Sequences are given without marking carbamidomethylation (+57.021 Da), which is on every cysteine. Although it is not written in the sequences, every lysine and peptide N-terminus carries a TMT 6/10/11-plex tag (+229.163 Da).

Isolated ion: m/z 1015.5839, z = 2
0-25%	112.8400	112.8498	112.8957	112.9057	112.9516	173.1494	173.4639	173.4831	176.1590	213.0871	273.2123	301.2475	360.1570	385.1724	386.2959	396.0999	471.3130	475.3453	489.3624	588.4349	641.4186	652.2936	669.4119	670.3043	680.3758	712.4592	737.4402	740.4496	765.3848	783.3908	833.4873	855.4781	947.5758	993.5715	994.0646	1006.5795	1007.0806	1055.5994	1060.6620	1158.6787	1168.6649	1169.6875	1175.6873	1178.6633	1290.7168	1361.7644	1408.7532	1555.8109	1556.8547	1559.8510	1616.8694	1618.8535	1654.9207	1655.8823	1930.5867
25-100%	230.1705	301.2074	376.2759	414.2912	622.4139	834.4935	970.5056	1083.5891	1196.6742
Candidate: AIGPTADDLLPDFVK
Conf.: high
PTMs: only the fixed ones
Molecular formula: C88[13C]8H154N18[15N]2O27
Precursor error: +1.5 ppm
Bond coverage: 13 of 14
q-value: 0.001
Peak assignments:
y5	834.4935
y3	622.4139
b8	970.5056
b1	301.2074
b10	1196.6742
b2	414.2912
intact tag	230.1705
y1	376.2759
b9	1083.5891
b3	471.3130
b7	855.4781
y6	947.5758
parent-H2O++ iso1	1007.0806
y7	1060.6620
b12	1408.7532
y8	1175.6873
a2	386.2959
a1	273.2123
parent-H2O++	1006.5795
y2	475.3453
y9	1290.7168
b6	740.4496
b5	669.4119
y13	1616.8694
y12	1559.8510
y10	1361.7644
a6	712.4592
y4	737.4402
internal PDF	360.1570
internal PD	213.0871
a5	641.4186
a9	1055.5994
internal PTAD	385.1724
b13	1555.8109
b10-H2O	1178.6633

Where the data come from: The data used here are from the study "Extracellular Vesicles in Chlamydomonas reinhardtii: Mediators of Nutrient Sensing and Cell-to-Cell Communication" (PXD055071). This one is from Chlamydomonas reinhardtii. Conditions of this sample: material: extracellular vesicles from culture medium. Digestion protease: trypsin. Fragmentation: HCD; instrument: Orbitrap Fusion.